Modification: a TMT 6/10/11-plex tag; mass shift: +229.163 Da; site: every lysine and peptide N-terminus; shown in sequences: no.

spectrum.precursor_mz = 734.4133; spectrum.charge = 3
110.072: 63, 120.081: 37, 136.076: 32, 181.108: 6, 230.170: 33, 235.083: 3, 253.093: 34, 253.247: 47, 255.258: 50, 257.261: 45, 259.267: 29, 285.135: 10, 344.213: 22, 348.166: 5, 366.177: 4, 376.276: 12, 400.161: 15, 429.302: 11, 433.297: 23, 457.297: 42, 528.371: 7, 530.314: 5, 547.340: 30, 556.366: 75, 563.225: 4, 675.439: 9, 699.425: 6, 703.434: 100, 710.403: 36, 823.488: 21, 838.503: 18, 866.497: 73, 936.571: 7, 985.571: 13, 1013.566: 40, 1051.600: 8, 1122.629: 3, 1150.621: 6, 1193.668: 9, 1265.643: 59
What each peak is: 703.434 b4; 556.366 b3; 866.497 b5; 110.072 imm(H); 1265.643 b8; 457.297 b2; 1013.566 b6; 120.081 imm(F); 710.403 y4; 253.093 int. HD; 230.170 whole tag; 136.076 imm(Y); 547.340 y3; 433.297 y2; 344.213 b1; 823.488 y5; 838.503 a5; 400.161 int. FHD; 985.571 a6; 376.276 y1; 429.302 a2; 285.135 int. FH; 675.439 a4; 1051.600 y7; 528.371 a3; 936.571 y6; 1150.621 b7; 530.314 y3-17; 366.177 int. HDI; 563.225 int. YFHD; 1122.629 a7
Sequence: NLVFYFHDILYNGK
P(correct): 0.99
Close rivals: none close
Modified residues: only the fixed ones
Molecular formula: C101[13C]8H159N21[15N]2O25
Monoisotopic mass: 2200.2087 Da
Backbone bonds with an ion: 13 of 13
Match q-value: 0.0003
Order not shown by the fragments: none

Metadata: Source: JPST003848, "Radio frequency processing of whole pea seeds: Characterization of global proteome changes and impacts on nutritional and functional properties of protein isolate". In terms of species, the sample is from Lathyrus oleraceus subsp. oleraceus. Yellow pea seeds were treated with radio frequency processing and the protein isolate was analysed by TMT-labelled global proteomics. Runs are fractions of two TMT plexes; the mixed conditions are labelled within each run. Recorded for this sample: material: seed protein isolate. Digestion of the proteins employed trypsin. The spectra were recorded on Q Exactive.